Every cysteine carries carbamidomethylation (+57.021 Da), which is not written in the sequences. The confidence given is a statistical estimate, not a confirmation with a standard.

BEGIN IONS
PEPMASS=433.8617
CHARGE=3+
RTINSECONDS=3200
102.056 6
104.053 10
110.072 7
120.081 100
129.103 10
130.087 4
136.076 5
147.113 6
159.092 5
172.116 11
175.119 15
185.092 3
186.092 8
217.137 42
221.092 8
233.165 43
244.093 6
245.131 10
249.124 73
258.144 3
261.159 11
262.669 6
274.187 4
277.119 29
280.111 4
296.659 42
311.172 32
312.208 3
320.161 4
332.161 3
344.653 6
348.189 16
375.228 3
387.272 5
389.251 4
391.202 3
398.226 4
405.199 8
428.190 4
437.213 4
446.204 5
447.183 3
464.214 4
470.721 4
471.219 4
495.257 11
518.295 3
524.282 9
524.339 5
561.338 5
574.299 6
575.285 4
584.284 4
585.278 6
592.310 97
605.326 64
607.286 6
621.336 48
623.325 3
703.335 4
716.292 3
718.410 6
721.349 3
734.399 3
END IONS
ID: CFRDHFFDR
Estimated confidence: firm
Alternative assignments: -
PTMs: only the fixed ones; Calculated monoisotopic mass: 1298.5615 Da; Precursor error: +1.4 ppm; Explained intensity: 18%; Cleavages seen: 5 of 8; From protein: Asparagine--tRNA ligase, cytoplasmic (Nars1, Q8BP47); Organism: Mus musculus; Observed mass: 1298.563 Da
Fragment assignments: imm. H (110.072) | imm. F (120.081) | y_1+ (175.119) | a_2+ (280.111) | precursor-NH3+++ (428.190) | y_3+ (437.213) | b_3-H2O+ (446.204) | b_3-NH3+ (447.183) | b_3+ (464.214) | y_4+ (584.284) | y_5-H2O+ (703.335) | b_5+ (716.292) | y_5+ (721.349)

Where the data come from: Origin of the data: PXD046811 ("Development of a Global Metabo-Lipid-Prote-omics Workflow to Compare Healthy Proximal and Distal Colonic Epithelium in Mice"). The sample originates from Mus musculus. The sample: genotype: wild type; health: healthy. Proteolysis: trypsin. Instrument: Q Exactive HF-X, HCD.